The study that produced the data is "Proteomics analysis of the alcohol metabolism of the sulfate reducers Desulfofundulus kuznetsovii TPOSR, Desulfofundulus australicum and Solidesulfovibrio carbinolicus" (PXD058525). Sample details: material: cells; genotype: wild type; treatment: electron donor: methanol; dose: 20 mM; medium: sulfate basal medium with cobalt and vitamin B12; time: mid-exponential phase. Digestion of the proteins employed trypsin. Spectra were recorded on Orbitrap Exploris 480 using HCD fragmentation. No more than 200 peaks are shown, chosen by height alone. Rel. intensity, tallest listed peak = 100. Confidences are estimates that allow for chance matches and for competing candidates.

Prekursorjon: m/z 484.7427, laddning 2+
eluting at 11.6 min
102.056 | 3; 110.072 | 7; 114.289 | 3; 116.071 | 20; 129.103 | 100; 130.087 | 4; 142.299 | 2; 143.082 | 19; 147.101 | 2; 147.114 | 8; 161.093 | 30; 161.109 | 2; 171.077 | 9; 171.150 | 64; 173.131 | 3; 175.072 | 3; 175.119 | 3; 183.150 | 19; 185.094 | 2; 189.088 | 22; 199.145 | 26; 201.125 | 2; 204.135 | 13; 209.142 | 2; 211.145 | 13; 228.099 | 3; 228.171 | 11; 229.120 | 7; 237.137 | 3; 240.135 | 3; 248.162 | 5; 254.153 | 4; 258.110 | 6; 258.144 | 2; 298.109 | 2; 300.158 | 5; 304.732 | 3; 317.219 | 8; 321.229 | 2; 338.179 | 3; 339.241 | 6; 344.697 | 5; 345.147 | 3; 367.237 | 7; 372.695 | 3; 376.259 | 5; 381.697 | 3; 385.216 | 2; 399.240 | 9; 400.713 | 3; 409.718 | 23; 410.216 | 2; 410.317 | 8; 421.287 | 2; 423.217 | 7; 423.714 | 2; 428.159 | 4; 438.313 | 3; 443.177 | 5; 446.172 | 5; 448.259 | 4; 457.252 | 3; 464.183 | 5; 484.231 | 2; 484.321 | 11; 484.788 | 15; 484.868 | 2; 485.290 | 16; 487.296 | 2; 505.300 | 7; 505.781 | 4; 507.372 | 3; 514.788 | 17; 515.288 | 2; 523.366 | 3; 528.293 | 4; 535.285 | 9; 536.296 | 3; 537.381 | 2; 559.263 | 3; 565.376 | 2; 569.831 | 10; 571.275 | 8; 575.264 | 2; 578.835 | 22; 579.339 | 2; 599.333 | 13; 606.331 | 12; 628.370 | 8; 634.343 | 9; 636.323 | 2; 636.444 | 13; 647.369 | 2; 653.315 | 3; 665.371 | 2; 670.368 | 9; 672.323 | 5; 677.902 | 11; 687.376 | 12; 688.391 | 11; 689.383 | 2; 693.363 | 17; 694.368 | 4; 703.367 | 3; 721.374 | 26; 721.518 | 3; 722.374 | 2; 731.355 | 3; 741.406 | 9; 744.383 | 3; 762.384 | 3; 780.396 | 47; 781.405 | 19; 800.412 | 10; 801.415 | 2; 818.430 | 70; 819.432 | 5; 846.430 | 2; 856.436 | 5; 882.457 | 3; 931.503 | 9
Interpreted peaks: 147.114 = y(1), 204.135 = y(2), 317.219 = y(3), 448.259 = y(4), 606.331 = y(6), 693.363 = y(7), 780.396 = y(8), 189.088 = b(2), 129.103 = y(1)-H2O, 130.087 = y(1)-NH3, 338.179 = y(7)-H2O^2+, 762.384 = y(8)-H2O, 381.697 = y(8)-H2O^2+, 171.077 = b(2)-H2O, 258.110 = b(3)-H2O, 161.093 = a(2), 694.368 = y(7) iso1, 781.405 = y(8) iso1
Putative peptide: STSSASMIGK (prob. 99%)
Formula: C38H69N11O16S | Theoretical neutral mass: 967.4644 Da | Bond coverage: 7 of 9
Probable second peptide in the scan: VVVKPLPSEEKTK, 3+, precursor 485.30. Ions: 199.145 = b(2), 248.162 = y(2), 376.259 = y(3), 505.300 = y(4), 523.366 = b(5), 634.343 = y(5), 636.444 = b(6), 721.374 = y(6), 818.430 = y(7)